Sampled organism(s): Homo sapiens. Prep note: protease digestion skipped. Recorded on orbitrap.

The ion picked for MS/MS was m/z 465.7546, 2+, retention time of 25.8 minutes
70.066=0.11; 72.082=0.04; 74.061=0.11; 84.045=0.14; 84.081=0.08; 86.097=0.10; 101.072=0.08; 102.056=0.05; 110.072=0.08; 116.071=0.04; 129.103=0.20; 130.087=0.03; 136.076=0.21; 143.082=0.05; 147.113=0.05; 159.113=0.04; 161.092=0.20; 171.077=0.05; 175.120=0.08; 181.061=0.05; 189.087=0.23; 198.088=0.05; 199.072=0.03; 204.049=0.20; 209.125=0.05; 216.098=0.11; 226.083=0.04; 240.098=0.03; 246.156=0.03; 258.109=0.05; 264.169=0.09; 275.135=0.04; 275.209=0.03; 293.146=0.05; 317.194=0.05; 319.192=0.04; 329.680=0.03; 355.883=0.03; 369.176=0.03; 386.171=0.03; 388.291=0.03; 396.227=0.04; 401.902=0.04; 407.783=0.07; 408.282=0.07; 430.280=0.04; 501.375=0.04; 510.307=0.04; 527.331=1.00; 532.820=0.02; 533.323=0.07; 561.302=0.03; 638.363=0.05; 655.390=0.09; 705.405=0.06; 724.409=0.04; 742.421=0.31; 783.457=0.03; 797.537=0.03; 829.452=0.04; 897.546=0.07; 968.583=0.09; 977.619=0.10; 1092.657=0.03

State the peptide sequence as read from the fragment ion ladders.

With a charge of 2+, the precursor at m/z 465.7546 amounts to 929.495 Da as a neutral molecule.

With water plus a proton (19.018) as the starting point, the y ladder from the C-terminus reads:
y1 175.120: +156.102 = R
y2 246.156: +71.036 = A
y3 317.194: +71.038 = A
y4 430.280: +113.086 = L/I
y5 527.331: +97.051 = P
y6 655.390: +128.059 = Q
y7 742.421: +87.031 = S
y8 829.452: +87.031 = S
Taking the last y ion from MH+ leaves 101.05 = T

Answer: the peptide is TSSQPLAAR, with calculated mass 929.493 Da. The masses do not tell L from I, so that choice is not read from the ladders.

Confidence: 0.99
Ion assignments:
mz,ion
70.066,immonium P
74.061,a1
84.045,immonium Q-NH3
86.097,immonium L/I
101.072,immonium Q
143.082,int. AA
161.092,a2
171.077,b2-H2O
175.120,y1
189.087,b2
198.088,int. SQ-H2O
216.098,int. SQ
246.156,y2
258.109,b3-H2O
264.169,y5 2+
317.194,y3
386.171,b4-H2O
430.280,y4
510.307,y5-NH3
527.331,y5
638.363,y6-NH3
655.390,y6
724.409,y7-H2O
742.421,y7
829.452,y8